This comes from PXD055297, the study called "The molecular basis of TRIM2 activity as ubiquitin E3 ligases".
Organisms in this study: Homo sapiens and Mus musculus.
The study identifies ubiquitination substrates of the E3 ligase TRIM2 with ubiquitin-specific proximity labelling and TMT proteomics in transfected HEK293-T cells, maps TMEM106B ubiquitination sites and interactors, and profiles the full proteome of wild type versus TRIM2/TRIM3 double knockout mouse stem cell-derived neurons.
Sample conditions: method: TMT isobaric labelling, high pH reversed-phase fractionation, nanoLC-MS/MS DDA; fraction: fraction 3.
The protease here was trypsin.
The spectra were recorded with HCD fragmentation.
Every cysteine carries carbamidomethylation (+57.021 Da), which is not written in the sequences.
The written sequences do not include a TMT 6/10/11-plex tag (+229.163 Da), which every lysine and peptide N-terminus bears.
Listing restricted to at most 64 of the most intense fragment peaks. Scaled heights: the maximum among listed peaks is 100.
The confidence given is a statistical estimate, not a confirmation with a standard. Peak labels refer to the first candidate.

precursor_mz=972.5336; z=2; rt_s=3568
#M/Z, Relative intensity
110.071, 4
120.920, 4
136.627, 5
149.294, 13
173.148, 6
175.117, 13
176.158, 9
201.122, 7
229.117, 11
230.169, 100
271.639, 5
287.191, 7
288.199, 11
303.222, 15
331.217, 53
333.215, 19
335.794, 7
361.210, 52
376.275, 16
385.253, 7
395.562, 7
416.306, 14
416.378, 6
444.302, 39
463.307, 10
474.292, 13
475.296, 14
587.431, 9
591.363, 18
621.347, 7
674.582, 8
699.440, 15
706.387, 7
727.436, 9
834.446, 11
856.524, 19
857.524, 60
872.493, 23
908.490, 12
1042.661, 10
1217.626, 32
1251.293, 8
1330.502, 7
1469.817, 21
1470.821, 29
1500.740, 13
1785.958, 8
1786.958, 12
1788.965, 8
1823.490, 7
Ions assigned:
* 376.275 = y1
* 463.307 = y2
* 591.363 = y3
* 706.387 = y4
* 834.446 = y5
* 1217.626 = y9
* 1500.740 = y11
* 331.217 = b1
* 444.302 = b2
* 727.436 = b4
* 303.222 = a1
* 416.306 = a2
* 699.440 = a4
* 230.169 = intact tag
Assignment: TLPWPSAQQDQSK - 99%
PTMs: only the fixed ones
Precursor error: +0.4 ppm
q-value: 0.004
Precursor neutral mass: 1943.053 Da
Cleavage: one end was not made by the enzyme
Order not shown by the fragments: P3-W4, P5-Q8